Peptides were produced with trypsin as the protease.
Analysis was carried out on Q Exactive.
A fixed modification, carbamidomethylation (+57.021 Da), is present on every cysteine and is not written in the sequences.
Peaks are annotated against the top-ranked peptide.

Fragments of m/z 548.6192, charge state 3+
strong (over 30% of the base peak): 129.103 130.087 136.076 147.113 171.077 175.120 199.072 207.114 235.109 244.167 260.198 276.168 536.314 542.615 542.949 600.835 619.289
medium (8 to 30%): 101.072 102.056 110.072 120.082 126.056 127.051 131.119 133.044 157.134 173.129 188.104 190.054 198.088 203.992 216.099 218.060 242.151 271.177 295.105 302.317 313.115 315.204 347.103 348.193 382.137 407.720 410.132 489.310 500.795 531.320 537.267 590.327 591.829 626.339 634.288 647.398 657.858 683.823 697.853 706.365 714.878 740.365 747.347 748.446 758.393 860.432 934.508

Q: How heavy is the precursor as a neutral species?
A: (m/z − 1.00728) × 3 = 1642.836 Da.

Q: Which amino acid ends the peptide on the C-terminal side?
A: The residue is lysine (K).

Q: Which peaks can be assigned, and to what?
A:
* 101.072 = a1+
* 102.056 = E immonium
* 129.103 = y1-H2O+
* 130.087 = y1-NH3+
* 147.113 = y1+
* 188.104 = a2+
* 198.088 = b2-H2O+
* 199.072 = b2-NH3+
* 216.099 = b2+
* 260.198 = y2+
* 313.115 = b3-NH3+
* 500.795 = y8++
* 536.314 = y9++
* 542.615 = parent-H2O+++
* 542.949 = parent-H2O+++ isotope
* 591.829 = y10-H2O++
* 600.835 = y10++
* 634.288 = b11-H2O++
* 657.858 = y11++
* 683.823 = b12-H2O++
* 706.365 = y12-NH3++
* 714.878 = y12++
* 740.365 = b13-H2O++
* 758.393 = y13++

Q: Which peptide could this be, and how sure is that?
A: QSNNEANLREEVLK
Confidence: 0.99

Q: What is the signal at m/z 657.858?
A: m/z 657.858 is y11++: the last 11 residues (NEANLREEVLK), charge 2+.

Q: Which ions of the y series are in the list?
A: y1, y2, y8, y9, y10, y11, y12 and y13.